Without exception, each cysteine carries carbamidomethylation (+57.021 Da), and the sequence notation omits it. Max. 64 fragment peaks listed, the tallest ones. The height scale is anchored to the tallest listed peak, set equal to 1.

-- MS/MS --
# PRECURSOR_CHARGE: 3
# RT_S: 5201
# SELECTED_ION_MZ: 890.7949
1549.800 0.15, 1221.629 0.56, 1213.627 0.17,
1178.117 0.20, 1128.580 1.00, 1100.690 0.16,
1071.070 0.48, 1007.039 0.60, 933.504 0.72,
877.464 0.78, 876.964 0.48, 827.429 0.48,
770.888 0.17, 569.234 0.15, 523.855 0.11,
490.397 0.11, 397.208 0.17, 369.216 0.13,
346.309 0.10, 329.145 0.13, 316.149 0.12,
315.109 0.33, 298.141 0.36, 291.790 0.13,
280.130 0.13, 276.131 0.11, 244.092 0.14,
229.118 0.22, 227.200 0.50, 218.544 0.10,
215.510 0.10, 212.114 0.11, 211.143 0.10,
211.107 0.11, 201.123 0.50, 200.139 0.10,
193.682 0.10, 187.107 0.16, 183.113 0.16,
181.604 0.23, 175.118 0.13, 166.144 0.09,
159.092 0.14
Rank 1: EVSVDQFIVLCVQVQRFTEAFR 90%
PTMs: only the fixed ones
Calculated mass: 2669.3636 Da
Intensity explained: 68%
Cleavages seen: 10 of 21
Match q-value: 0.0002
Protein: GH27120p (Pef, Q7K2L7)
Residues: 152-173
Organism: Drosophila melanogaster
Neutral mass: 2669.363 Da
Peaks accounted for: {"y1": 175.118, "y12^2": 770.888, "y13^2": 827.429, "y14^2": 876.964, "y15^2": 933.504, "y16^2": 1007.039, "y17^2": 1071.070, "y18^2": 1128.580, "y19^2": 1178.117, "y20^2": 1221.629, "b2": 229.118, "b3": 316.149, "b2-18": 211.107, "b3-18": 298.141, "b4-18": 397.208, "a2": 201.123, "VS internal": 187.107, "DQ internal": 244.092, "QF internal": 276.131, "y14^2 isotope": 877.464}

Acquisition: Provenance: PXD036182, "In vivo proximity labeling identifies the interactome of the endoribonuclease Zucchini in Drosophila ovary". Biological source: Drosophila melanogaster. Conditions of this sample: material: ovary; extract: streptavidin-enriched biotinylated peptides. Digest: trypsin. Instrument used: Orbitrap Eclipse. Fragmentation used: HCD.